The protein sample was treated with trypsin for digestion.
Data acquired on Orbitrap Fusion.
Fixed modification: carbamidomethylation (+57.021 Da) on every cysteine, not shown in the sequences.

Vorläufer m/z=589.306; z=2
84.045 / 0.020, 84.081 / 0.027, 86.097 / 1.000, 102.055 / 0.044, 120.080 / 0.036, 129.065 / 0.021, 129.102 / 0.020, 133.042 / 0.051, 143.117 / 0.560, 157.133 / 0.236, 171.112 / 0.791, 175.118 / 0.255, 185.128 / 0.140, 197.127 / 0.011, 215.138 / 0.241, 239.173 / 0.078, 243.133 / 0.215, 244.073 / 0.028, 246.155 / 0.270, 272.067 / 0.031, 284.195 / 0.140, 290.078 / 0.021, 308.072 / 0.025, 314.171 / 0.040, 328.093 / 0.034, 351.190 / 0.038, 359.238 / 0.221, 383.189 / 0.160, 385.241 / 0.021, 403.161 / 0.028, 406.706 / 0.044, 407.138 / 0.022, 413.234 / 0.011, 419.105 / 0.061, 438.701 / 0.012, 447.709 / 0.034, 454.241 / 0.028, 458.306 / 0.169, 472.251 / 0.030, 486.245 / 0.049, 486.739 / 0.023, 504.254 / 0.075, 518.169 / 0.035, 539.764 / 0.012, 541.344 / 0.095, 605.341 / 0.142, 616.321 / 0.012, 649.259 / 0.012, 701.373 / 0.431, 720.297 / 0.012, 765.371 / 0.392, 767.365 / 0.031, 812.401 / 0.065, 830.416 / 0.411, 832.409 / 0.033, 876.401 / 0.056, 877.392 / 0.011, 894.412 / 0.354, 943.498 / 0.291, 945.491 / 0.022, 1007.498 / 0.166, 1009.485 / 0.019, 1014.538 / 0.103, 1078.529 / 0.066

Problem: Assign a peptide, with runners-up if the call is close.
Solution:
1) VALECM(ox)VLAR	high, 99%

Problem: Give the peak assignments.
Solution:
m/z 84.045: Imm-E-H2O
m/z 86.097: Imm-L/I
m/z 102.055: Imm-E
m/z 133.042: Imm-C(cam)
m/z 143.117: a2
m/z 157.133: int AL-CO
m/z 171.112: b2
m/z 175.118: y1
m/z 185.128: int AL
m/z 215.138: int LE-CO
m/z 243.133: int LE
m/z 246.155: y2
m/z 272.067: int EC-H2O
m/z 284.195: b3
m/z 290.078: int EC
m/z 308.072: int CM(ox)
m/z 314.171: int ALE
m/z 351.190: y6-CH4SO++
m/z 359.238: y3
m/z 383.189: y6++
m/z 385.241: a4
m/z 403.161: int LEC
m/z 407.138: int CM(ox)V
m/z 413.234: b4
m/z 438.701: y7-H2O++
m/z 447.709: y7++
m/z 458.306: y4
m/z 472.251: y8-CH4SO++
m/z 504.254: y8++
m/z 539.764: y9++
m/z 541.344: y5-CH4SO
m/z 605.341: y5
m/z 701.373: y6-CH4SO
m/z 720.297: b6
m/z 765.371: y6
m/z 830.416: y7-CH4SO
m/z 876.401: y7-H2O
m/z 877.392: y7-NH3
m/z 894.412: y7
m/z 943.498: y8-CH4SO
m/z 1007.498: y8
m/z 1014.538: y9-CH4SO
m/z 1078.529: y9

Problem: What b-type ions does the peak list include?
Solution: b2, b3, b4 and b6.